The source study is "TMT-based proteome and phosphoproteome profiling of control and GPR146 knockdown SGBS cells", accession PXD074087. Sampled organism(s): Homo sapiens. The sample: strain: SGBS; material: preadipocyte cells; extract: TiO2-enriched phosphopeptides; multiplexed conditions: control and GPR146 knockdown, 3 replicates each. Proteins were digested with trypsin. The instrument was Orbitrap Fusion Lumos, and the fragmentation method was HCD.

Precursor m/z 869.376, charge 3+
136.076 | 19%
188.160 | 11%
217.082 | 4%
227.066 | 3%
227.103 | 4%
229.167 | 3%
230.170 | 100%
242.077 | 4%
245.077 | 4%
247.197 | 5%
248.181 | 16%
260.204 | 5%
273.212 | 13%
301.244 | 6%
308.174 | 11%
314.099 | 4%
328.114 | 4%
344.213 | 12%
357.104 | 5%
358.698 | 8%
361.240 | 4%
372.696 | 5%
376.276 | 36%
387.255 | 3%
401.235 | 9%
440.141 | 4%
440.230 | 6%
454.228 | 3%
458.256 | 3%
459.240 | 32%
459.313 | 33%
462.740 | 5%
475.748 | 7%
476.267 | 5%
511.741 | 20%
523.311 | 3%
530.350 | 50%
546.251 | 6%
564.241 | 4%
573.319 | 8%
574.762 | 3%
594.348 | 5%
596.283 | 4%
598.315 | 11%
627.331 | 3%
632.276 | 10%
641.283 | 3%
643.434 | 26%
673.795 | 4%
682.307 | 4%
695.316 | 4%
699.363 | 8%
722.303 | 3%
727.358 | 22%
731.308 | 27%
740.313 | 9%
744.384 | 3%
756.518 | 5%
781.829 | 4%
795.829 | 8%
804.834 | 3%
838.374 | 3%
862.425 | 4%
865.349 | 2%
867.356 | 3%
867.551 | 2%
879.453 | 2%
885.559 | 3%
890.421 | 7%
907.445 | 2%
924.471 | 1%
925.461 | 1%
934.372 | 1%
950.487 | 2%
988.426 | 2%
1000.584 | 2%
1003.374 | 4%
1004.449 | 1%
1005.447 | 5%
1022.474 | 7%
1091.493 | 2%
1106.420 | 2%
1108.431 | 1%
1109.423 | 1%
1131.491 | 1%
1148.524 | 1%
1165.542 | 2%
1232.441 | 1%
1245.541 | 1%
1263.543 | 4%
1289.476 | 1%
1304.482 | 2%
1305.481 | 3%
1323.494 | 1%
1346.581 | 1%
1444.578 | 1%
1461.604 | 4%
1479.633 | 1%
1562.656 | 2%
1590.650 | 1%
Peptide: (tmt)-NDREYDS(ph)GDT(ph)DEIIAM(ox)K(tmt)
Confidence: confident
Source protein: Nucleolar protein 8 (NOL8, Q76FK4) | Protein's organism: Homo sapiens | Precursor neutral mass: 2605.106 Da | Order not shown by the fragments: S7-I14
Explained peaks: 136.08 imm(Y), 230.17 intact tag, 308.17 b3++, 344.21 b1+, 372.70 b4++, 376.28 y1+, 454.23 b5++, 459.24 b2+, 459.31 y2-CH4SO+, 511.74 b6++, 523.31 y2+, 530.35 y3-CH4SO+, 546.25 b7-H3PO4++, 564.24 internal DREY, 574.76 b8-H3PO4++, 594.35 y3+, 598.32 b3-NH3+, 632.28 b9-H3PO4++, 643.43 y4-CH4SO+, 727.36 b4-NH3+, 744.38 b4+, 756.52 y5-CH4SO+, 879.45 a5+, 885.56 y6-CH4SO+, 890.42 b5-NH3+, 907.45 b5+, 1000.58 y7-CH4SO+, 1005.45 b6-NH3+, 1022.47 b6+, 1091.49 b7-H3PO4+, 1148.52 b8-H3PO4+, 1263.54 b9-H3PO4+